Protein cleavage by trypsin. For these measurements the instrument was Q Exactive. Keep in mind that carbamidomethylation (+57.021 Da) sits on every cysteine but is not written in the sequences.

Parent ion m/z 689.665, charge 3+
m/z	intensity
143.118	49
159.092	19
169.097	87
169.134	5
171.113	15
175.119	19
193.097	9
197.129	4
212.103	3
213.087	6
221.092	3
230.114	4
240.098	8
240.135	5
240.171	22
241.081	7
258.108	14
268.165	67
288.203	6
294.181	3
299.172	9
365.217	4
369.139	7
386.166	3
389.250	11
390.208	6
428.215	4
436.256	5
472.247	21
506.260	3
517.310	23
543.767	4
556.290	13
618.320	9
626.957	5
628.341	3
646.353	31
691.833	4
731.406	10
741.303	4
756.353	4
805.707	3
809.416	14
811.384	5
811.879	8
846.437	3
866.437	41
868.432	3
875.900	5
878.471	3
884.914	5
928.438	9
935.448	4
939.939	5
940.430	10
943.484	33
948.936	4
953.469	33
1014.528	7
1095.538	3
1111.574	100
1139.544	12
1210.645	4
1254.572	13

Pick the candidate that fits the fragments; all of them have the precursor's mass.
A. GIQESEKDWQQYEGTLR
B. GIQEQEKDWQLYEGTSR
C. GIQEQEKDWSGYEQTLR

Best fit: C
Matched b and y ion counts: 9 for A, 12 for B and 18 for C.

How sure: 99%
Ions assigned: 175.119 y1; 288.203 y2; 389.250 y3; 517.310 y4; 646.353 y5; 809.416 y6; 866.437 y7; 953.469 y8; 1139.544 y9; 1254.572 y10; 691.833 y11^2+; 756.353 y12^2+; 884.914 y14^2+; 948.936 y15^2+; 171.113 b2; 299.172 b3; 428.215 b4; 928.438 b8; 628.341 y5-H2O; 811.384 y13-H2O^2+; 811.879 y13-NH3^2+; 875.900 y14-H2O^2+; 939.939 y15-H2O^2+; 940.430 y15-NH3^2+; 143.118 a2; 193.097 internal GY-CO; 212.103 internal QT-H2O; 221.092 internal GY; 230.114 internal QT; 240.098 internal QE-H2O; 258.108 internal QE; 386.166 internal QEQ; 159.092 W immonium